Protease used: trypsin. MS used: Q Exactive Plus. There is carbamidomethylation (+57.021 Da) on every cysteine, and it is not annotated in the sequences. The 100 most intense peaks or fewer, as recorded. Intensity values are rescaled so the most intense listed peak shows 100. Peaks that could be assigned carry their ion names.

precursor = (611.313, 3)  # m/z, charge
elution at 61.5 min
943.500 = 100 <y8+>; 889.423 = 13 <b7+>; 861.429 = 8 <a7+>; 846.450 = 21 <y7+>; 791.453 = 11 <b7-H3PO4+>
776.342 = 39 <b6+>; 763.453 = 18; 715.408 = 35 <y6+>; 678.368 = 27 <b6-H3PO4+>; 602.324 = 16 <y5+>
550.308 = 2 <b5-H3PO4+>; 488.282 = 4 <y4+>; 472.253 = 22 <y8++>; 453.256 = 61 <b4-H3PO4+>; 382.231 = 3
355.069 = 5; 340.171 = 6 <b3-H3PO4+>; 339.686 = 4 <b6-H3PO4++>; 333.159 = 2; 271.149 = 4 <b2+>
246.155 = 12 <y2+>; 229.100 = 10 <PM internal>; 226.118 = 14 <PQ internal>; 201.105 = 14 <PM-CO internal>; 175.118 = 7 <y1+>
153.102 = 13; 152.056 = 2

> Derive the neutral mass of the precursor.
Using (m/z − 1.00728) × 3, the mass is 1830.917 Da.

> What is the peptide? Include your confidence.
RNS[+79.9663]LPQIPMLNLEAR
ID confidence: 0.99

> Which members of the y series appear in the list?
y1, y2, y4, y5, y6, y7 and y8.

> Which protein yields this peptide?
Protein-tyrosine kinase 2-beta (PTK2B, Q14289), residues 373 to 387.